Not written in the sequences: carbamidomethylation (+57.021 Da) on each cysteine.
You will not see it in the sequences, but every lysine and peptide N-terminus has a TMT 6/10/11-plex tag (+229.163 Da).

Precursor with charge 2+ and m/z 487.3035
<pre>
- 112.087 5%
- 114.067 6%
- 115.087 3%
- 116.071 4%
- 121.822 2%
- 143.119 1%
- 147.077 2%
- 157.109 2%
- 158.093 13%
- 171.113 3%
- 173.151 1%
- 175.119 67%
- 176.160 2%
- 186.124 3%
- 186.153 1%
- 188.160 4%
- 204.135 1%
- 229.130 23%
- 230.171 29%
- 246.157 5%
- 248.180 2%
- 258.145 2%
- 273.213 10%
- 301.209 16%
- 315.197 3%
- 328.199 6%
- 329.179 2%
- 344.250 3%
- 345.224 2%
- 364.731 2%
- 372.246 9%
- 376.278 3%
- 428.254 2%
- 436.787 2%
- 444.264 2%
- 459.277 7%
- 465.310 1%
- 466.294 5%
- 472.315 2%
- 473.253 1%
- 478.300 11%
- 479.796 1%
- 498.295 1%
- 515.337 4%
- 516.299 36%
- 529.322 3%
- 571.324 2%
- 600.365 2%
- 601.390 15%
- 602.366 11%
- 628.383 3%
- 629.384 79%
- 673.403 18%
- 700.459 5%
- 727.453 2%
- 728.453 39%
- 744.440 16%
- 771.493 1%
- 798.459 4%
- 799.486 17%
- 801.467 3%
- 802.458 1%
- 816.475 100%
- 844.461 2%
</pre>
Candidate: AASGLVAR, near certain
Molecular formula: C39[13C]4H77N12[15N]O12
Monoisotopic mass: 972.5919 Da
Explained intensity: 69%
Bonds covered: 7 of 7
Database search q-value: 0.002
Ion assignments: {"b5": 629.38, "y1": 175.12, "b6": 728.45, "b4": 516.30, "tag ion": 230.17, "y2-NH3": 229.13, "y7": 673.40, "b7": 799.49, "b1": 301.21, "a5": 601.39, "y1-NH3": 158.09, "y6": 602.37, "p-H2O++": 478.30, "a1": 273.21, "b2": 372.25, "b3": 459.28, "y3-NH3": 328.20, "a6": 700.46, "y2": 246.16, "immonium R-NH3": 112.09, "y5": 515.34, "int. GL": 171.11, "a2": 344.25, "y3": 345.22, "y1-H2O": 157.11, "int. SGL": 258.15, "b4-H2O": 498.30, "int. GL-CO": 143.12, "a7": 771.49}

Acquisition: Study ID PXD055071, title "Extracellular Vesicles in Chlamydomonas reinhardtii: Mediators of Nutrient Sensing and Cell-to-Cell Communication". Biological source: Chlamydomonas reinhardtii. The sample: material: extracellular vesicles from culture medium. Protease used: trypsin. Instrument: Orbitrap Fusion, HCD.